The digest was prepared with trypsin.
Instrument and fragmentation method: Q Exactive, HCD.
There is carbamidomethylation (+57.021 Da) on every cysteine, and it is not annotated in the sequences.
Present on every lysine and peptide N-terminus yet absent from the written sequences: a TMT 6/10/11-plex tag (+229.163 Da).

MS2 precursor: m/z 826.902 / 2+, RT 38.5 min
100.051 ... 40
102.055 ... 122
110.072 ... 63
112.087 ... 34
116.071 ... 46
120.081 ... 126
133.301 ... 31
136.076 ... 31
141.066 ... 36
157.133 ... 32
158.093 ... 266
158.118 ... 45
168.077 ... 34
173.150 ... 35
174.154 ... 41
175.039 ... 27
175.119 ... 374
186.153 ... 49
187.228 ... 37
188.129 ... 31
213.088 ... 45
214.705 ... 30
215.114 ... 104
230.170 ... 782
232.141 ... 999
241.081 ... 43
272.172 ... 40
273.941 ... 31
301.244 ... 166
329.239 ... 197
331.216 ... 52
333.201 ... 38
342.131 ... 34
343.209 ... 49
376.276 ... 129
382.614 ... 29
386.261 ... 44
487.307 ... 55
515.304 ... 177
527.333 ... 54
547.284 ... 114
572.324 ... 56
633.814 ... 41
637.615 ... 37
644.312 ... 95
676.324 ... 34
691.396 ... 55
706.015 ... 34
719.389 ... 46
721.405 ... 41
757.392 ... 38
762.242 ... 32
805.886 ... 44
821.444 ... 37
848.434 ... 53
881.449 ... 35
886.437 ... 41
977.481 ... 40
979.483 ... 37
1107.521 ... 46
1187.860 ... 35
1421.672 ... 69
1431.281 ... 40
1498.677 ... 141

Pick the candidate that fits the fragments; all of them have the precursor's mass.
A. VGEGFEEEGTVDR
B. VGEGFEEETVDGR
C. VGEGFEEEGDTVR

Choose B, VGEGFEEETVDGR. b and y ions matched: 10 for A, 12 for B and 10 for C.

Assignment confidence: 99%
Fragment matches: 102.055 is immonium E; 112.087 is immonium R-NH3; 120.081 is immonium F; 158.093 is y1-NH3; 175.119 is y1; 215.114 is y2-NH3; 230.170 is intact tag; 232.141 is y2; 301.244 is a1; 329.239 is b1; 386.261 is b2; 487.307 is a3; 515.304 is b3; 547.284 is y5; 572.324 is b4; 676.324 is y6; 691.396 is a5; 719.389 is b5; 848.434 is b6; 977.481 is b7; 1421.672 is b11